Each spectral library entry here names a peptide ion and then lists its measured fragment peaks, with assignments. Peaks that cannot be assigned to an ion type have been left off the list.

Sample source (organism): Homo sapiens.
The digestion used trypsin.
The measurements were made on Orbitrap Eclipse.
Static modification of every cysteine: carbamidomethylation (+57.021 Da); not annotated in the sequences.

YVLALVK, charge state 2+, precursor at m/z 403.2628
72.08 39 V immonium
86.10 115 L/I immonium
129.10 97 y(1)-18
136.08 999 Y immonium
147.11 154 y(1)
157.13 63 LA-28 internal
185.13 180 LA internal
235.14 732 a(2)
246.18 180 y(2)
263.14 164 b(2)
284.20 131 VLA internal
298.21 332 LAL internal
359.26 99 y(3)
397.28 103 VLAL internal
430.30 147 y(4)
543.39 495 y(5)
642.46 154 y(6)
Certainty: very high, 99%

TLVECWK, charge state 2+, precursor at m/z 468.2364
84.08 33 K-17 immonium
86.10 252 L/I immonium
102.05 30 E immonium
129.10 148 y(1)-18
147.11 154 y(1)
159.09 34 W immonium
185.16 70 LV-28 internal
187.14 999 a(2)
213.16 46 LV internal
215.14 198 b(2)
333.19 112 y(2)
389.15 123 VEC internal
493.22 184 y(3)
604.26 67 y(4)-18
622.27 247 y(4)
721.34 629 y(5)
834.42 39 y(6)
Certainty: very high, 99%

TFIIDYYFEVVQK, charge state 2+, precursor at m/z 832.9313
120.08 181 F immonium
136.07 206 Y immonium
221.13 918 a(2)
249.12 999 b(2)
258.14 144 y(2)-17
362.21 327 b(3)
374.24 183 y(3)
912.49 246 y(7)
1075.53 306 y(8)
1190.57 601 y(9)
1303.65 779 y(10)
1416.72 325 y(11)
Certainty: very high, 99%